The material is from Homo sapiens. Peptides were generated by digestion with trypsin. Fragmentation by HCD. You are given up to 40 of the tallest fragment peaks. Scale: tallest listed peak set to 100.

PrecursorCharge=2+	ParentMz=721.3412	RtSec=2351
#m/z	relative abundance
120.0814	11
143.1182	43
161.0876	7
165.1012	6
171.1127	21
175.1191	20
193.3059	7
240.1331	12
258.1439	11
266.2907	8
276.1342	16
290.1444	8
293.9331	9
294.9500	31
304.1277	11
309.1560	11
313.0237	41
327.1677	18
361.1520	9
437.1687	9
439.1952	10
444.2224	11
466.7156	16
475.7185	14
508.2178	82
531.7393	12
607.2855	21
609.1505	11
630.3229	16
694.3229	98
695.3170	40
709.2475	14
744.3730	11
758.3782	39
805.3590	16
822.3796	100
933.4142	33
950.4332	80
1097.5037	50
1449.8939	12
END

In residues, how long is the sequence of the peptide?
13 amino acid residues.

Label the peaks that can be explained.
175.1191	y1 +R
290.1444	y2 +D
508.2178	y4 +AM[Oxidation]
607.2855	y5 +V
694.3229	y6 +S
822.3796	y7 +Q
950.4332	y8 +Q
475.7185	y8(2+)
1097.5037	y9 +F
171.1127	b2 +GL
258.1439	b3 +S
444.2224	y4-64
630.3229	y6-64
758.3782	y7-64
805.3590	y7-17
933.4142	y8-17
466.7156	y8-18(2+)
240.1331	b3-18
327.1677	b4-18
143.1182	a2
276.1342	internal-FQ
120.0814	immonium F

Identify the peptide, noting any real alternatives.
GLSSFQQSVAM[Oxidation]DR (prob. 0.99)

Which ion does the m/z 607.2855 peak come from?
The signal at m/z 607.2855 corresponds to y5, namely the last 5 residues (VAMDR), charge 1+.

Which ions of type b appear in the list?
b2 and b3.